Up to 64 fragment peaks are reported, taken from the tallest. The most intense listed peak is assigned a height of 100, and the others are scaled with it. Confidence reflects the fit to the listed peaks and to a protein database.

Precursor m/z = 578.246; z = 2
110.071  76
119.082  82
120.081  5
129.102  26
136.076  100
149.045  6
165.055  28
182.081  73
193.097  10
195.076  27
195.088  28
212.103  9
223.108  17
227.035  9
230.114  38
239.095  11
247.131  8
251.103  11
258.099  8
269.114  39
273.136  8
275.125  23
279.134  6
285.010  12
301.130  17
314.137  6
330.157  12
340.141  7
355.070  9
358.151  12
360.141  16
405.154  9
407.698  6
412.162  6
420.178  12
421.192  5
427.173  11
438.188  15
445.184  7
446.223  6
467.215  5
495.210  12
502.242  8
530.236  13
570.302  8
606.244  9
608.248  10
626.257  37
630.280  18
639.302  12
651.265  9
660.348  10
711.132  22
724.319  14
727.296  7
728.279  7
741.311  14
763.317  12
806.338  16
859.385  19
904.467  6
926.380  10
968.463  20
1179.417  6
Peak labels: 182.081 [y1], 269.114 [y2], 626.257 [y5], 763.317 [y6], 926.380 [y7], 230.114 [b2], 530.236 [b4], 724.319 [b6], 251.103 [y2-18], 608.248 [y5-18], 212.103 [b2-18], 502.242 [a4], 358.151 [int(HGY)], 438.188 [int(YHH)], 445.184 [int(HGYS)], 495.210 [int(YHHG)], 110.071 [imm. H], 136.076 [imm. Y]
Candidates:
* TQYHHGYSY - almost certain, 99%
Molecular formula: C53H66N14O16; Monoisotopic mass: 1154.4781 Da; Explained intensity: 44%; Bond coverage: 6 of 8; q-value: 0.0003; From protein: Epithelial membrane protein 1 (EMP1, P54849); Residues: 126-134; Measured neutral mass: 1154.477 Da; Residues whose order the peaks leave open: T1-Q2, H5-G6

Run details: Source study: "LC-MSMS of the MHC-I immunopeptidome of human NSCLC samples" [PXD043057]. The sample material stems from Homo sapiens. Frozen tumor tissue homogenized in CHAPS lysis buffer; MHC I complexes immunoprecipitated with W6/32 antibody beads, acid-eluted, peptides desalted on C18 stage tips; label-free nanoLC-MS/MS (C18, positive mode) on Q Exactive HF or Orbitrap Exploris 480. Peptides analyzed as is, no protease digest.